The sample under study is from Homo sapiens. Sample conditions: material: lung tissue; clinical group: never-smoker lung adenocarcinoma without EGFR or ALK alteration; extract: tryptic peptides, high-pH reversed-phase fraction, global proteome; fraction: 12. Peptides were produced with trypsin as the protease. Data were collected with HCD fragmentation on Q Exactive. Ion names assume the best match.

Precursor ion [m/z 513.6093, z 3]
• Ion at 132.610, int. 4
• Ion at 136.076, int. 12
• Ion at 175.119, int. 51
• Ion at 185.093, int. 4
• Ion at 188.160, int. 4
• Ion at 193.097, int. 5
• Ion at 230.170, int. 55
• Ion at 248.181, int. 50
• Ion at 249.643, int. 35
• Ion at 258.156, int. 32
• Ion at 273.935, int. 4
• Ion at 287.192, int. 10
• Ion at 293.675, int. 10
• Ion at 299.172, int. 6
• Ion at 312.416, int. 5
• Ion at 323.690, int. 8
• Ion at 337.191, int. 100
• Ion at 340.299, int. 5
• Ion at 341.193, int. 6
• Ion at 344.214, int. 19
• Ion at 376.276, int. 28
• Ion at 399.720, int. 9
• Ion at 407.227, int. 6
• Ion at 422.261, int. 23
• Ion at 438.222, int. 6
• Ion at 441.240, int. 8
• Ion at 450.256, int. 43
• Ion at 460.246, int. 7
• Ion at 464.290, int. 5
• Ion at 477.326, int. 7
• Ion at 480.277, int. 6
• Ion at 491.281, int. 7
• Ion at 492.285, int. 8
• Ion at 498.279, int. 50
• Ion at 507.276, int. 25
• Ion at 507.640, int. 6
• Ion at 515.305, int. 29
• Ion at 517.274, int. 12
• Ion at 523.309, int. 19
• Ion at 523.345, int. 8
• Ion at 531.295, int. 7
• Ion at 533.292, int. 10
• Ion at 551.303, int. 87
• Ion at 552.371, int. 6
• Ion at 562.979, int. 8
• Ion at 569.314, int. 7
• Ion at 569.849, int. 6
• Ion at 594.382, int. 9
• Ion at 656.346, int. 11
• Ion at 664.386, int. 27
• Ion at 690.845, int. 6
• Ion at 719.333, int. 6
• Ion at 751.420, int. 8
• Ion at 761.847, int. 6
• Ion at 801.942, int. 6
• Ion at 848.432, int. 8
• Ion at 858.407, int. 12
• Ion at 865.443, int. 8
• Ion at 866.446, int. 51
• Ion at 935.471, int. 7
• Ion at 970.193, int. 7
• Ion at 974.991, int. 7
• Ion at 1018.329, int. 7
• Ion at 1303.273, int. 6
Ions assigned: 175.119: y1; 515.305: y4; 258.156: y4(2+); 293.675: y5(2+); 337.191: y6(2+); 438.222: y8(2+); 287.192: b1; 450.256: b2; 551.303: b3; 664.386: b4; 751.420: b5; 866.446: b6; 498.279: y4-NH3; 249.643: y4-NH3(2+); 569.314: y5-NH3; 656.346: y6-NH3; 858.407: y8-NH3; 533.292: b3-H2O; 848.432: b6-H2O; 935.471: b7-H2O; 422.261: a2; 523.309: a3; 185.093: PS internal; 341.193: PSR internal; 136.076: Imm-Y; 230.170: cleaved tag
Best match: [TMT6plex]-GYTISDSAPSRR [confident]
Theoretical neutral mass: 1537.8052 Da; Share of listed intensity explained: 67%; Backbone bonds with an ion: 9 of 11; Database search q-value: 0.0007; Taxon: Homo sapiens; Neutral mass: 1537.806 Da; Residues the ladder does not order: P9-R11